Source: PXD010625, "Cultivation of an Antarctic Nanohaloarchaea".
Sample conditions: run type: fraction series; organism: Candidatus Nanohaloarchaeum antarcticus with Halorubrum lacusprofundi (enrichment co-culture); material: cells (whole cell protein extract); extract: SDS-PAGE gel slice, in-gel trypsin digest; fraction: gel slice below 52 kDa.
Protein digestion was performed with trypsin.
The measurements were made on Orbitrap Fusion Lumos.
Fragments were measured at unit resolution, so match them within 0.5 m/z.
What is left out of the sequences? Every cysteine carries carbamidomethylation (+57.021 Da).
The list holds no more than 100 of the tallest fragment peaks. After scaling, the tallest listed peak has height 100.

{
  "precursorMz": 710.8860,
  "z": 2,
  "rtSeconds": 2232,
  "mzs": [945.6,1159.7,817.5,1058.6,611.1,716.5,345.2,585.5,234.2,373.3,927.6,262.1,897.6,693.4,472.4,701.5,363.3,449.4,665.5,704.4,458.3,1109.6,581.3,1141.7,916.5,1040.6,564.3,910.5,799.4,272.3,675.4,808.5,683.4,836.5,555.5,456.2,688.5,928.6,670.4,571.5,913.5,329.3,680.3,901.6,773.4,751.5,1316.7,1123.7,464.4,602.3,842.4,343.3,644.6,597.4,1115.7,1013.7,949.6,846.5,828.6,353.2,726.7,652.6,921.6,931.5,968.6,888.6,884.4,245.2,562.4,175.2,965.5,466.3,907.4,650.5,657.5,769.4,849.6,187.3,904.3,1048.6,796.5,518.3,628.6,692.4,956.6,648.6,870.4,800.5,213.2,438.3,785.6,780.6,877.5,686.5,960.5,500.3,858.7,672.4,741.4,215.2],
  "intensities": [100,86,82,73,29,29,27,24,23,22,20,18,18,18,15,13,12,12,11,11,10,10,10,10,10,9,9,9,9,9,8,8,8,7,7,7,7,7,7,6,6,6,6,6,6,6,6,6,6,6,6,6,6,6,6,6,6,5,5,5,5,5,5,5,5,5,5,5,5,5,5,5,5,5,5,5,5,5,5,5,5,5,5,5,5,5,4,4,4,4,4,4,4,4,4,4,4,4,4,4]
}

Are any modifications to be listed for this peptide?
None.

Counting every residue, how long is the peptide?
Length: 12 residues.

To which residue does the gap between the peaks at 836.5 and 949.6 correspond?
Gap of 113.1 observed, consistent with residue mass 113.1 for leucine or isoleucine (L/I).

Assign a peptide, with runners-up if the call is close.
NFTLQTMLVTPR (confidence 99%)

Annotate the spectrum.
{"y8": 945.6, "y10": 1159.7, "y7": 817.5, "y9": 1058.6, "y6": 716.5, "b3-H2O": 345.2, "y5": 585.5, "a2": 234.2, "y3": 373.3, "y8-H2O": 927.6, "b2": 262.1, "y4": 472.4, "b3": 363.3, "b4-H2O": 458.3, "y10-H2O": 1141.7, "y9-H2O": 1040.6, "y2": 272.3, "a7": 808.5, "b7": 836.5, "b6-NH3": 688.5, "b8": 949.6, "b8-H2O": 931.5, "b2-NH3": 245.2, "y1": 175.2, "b9": 1048.6}

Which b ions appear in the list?
b2, b3, b7, b8 and b9.

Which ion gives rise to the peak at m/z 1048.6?
Identity of m/z 1048.6: b9 - the first 9 residues (NFTLQTMLV), charge 1+.

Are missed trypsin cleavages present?
There are none.

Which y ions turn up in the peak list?
y1, y2, y3, y4, y5, y6, y7, y8, y9 and y10.